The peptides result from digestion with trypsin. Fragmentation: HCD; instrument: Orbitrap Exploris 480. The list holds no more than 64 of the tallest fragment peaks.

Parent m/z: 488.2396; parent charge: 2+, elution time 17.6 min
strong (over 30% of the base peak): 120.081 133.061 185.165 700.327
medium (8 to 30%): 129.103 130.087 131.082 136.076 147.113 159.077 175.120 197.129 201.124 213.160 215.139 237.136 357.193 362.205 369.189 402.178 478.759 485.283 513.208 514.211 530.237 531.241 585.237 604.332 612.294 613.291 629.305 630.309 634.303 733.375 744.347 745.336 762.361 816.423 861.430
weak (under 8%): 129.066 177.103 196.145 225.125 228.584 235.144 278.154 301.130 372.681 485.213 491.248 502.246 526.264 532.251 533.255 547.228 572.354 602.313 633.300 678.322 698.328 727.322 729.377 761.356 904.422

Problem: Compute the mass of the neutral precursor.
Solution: 974.465 Da, calculated as (m/z − 1.00728) × 2.

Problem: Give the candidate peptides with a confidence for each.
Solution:
#1 FDHNAIMK - confident

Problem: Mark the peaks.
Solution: {"immonium F": 120.081, "y1-18": 129.103, "y1": 147.113, "y1-17": 130.087, "b4": 514.211, "y6^2": 357.193, "b6": 698.328, "y2": 278.154}

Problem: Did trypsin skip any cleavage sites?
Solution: Missed sites: 0.

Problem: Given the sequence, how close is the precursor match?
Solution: The calculated m/z equals 488.2395; accordingly, the error equals +0.3 ppm.